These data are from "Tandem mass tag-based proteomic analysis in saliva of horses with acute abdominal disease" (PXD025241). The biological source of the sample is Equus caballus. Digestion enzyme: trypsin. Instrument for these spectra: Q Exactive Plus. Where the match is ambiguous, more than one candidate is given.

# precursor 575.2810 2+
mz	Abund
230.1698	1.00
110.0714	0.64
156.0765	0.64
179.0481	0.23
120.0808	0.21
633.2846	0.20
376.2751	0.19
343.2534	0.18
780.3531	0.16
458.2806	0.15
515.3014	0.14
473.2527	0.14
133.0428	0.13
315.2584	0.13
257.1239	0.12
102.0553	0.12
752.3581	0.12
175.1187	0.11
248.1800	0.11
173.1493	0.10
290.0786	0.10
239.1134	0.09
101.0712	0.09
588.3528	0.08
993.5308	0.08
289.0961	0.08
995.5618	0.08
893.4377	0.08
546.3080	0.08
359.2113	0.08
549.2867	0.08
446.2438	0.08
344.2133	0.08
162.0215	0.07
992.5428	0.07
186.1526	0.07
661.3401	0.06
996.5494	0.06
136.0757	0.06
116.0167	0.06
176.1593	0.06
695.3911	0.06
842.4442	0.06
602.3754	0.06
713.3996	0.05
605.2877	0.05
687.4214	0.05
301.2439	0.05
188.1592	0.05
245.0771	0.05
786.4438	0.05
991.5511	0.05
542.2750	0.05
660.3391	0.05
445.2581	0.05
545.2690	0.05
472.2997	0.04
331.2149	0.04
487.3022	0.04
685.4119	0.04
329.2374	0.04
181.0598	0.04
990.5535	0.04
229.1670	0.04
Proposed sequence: (tmt)-NEC(cam)FLTH
P(correct): 0.99
Alternatives: -
Molecular formula: C47[13C]4H77N12[15N]O15S | Calculated mass: 1148.5487 Da | Precursor error: -1.1 ppm | Backbone bonds with an ion: 6 of 6 | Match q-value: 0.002 | Observed mass: 1148.547 Da
Explained peaks:
m/z 102.0553: immonium E
m/z 110.0714: immonium H
m/z 120.0808: immonium F
m/z 133.0428: immonium C(cam)
m/z 156.0765: y1+
m/z 230.1698: intact tag
m/z 239.1134: y2-H2O+
m/z 257.1239: y2+
m/z 344.2133: b1+
m/z 445.2581: a2+
m/z 473.2527: b2+
m/z 605.2877: a3+
m/z 633.2846: b3+
m/z 752.3581: a4+
m/z 780.3531: b4+
m/z 893.4377: b5+